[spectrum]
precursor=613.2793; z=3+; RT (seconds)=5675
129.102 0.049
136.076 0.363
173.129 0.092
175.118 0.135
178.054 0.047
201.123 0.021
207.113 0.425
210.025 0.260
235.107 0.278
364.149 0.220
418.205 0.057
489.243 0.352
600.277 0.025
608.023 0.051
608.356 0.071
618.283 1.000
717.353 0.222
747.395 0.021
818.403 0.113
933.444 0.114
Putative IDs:
  AYELQDGGADTVEANER (confidence 99%)
PTMs: none
Theoretical neutral mass: 1836.8126 Da
Explained intensity: 84%
Organism: Pseudomonas putida
Observed mass: 1836.816 Da
Order taken from the database: A1-Y2, L4-D10, N15-E16
Assignments: 136.076 (imm(Y)), 173.129 (int(TV-CO)), 175.118 (y1), 201.123 (int(TV)), 207.113 (a2), 235.107 (b2), 364.149 (b3), 418.205 (y3), 489.243 (y4), 600.277 (y5-H2O), 618.283 (y5), 717.353 (y6), 818.403 (y7)

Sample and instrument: The sample was obtained from Pseudomonas putida KT2440. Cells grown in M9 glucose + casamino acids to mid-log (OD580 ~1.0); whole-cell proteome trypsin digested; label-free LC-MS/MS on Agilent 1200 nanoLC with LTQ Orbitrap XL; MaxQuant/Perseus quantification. Sample conditions: strain: PaW85 (KT2440 isogenic); material: whole cells; genotype: truA deletion; medium: M9 glucose + casamino acids; time: mid-log phase. The proteins were cleaved with trypsin. MS used: LTQ Orbitrap XL.